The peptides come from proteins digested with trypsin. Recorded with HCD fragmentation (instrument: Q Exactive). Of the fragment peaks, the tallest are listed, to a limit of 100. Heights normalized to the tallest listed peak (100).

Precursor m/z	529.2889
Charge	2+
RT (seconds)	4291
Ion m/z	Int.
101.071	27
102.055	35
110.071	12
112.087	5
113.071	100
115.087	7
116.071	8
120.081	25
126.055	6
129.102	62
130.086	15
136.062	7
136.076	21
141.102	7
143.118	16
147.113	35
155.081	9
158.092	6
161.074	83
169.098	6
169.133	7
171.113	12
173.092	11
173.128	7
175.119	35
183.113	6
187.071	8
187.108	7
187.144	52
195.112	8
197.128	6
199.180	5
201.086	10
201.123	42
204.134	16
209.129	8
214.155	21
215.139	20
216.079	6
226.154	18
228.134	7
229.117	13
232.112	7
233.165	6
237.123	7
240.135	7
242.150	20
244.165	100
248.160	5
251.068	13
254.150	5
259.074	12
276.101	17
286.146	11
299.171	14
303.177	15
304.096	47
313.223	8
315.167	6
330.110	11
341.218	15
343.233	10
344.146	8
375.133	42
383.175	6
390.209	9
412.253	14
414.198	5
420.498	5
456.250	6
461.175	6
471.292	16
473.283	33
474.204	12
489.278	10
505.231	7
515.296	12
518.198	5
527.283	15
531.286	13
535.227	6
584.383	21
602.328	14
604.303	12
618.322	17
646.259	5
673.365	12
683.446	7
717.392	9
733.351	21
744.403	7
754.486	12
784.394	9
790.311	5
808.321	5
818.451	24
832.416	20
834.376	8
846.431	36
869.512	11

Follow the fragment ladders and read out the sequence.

From precursor m/z 529.2889 and charge 2+, the neutral mass comes to 1056.563 Da.

From a start of water plus a proton (19.018), the y ions read from the C-terminal end:
y1 147.113: +128.095 = K
y2 244.165: +97.052 = P
y3 343.233: +99.068 = V
y 471.292: +128.059 = a gap that could be Q, or A + G
y 683.446: +212.154 = a gap that could be L/I + V
y 754.486: +71.040 = A
y 869.512: +115.026 = D
From the final y ion to the whole peptide (MH+): 188.06 = M with the terminal +57.02

b series read N-terminus first; origin at a proton (1.007):
b 304.096: +303.089 = a stretch of undetermined residues
b 375.133: +71.037 = A
b 474.204: +99.071 = V

From b 474.204, y 471.292 and the neutral mass: 113.08 = L/I

Together the steps give (+57.02)-MDAVL[128.059 Da]VPK, with each open stretch written as its mass. Mass does not tell L from I, so L stands for either.

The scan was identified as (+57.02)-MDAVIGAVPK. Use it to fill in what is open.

GA weighs 128.059, for the gap of 128.059.
Peptide mass: 1056.564 Da (calculated).

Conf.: good
Identified fragments:
ion	m/z
y1-H2O	129.10
y1-NH3	130.09
y1	147.11
a1	161.07
y2-H2O	226.15
int GAV	228.13
int IGA	242.15
y2	244.17
a2	276.10
b2	304.10
int AVIG	341.22
y3	343.23
b3	375.13
y5	471.29
b4	474.20
y7	683.45
y8	754.49
y9	869.51